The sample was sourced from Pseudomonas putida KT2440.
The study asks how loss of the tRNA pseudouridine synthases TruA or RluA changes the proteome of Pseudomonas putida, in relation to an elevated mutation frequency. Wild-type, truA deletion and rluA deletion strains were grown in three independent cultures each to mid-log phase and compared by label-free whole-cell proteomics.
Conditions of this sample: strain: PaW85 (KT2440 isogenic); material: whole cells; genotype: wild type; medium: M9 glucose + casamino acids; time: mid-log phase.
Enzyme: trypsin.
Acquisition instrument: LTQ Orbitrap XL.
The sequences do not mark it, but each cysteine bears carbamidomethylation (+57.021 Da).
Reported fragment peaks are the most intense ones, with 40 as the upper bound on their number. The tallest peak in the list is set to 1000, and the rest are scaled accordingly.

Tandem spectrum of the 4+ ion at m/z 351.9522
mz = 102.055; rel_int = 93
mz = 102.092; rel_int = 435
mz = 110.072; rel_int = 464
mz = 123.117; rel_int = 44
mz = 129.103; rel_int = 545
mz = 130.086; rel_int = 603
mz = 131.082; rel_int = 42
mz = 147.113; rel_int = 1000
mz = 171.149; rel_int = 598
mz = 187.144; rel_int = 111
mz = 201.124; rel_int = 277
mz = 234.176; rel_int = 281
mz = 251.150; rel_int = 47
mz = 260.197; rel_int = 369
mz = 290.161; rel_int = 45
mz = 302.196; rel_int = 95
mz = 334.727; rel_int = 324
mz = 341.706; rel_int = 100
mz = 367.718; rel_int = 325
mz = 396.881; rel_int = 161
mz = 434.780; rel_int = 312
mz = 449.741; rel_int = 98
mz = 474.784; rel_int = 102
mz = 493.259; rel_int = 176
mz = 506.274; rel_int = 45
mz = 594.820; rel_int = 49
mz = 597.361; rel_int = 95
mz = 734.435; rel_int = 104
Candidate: VVEETLHSHLLK, probability 0.99
Precursor mass error: +1.7 ppm | Taxon: Pseudomonas putida | Order not shown by the fragments: V1-E4, T5-L6, H7-H9
Identified fragments:
imm(E): 102.055
imm(H): 110.072
y1-H2O: 129.103
y1-NH3: 130.086
y1: 147.113
a2: 171.149
y3 2+: 187.144
internal-LH: 251.150
y2: 260.197
y6 2+: 367.718
y8 2+: 474.784
y10-H2O 2+: 594.820
y6: 734.435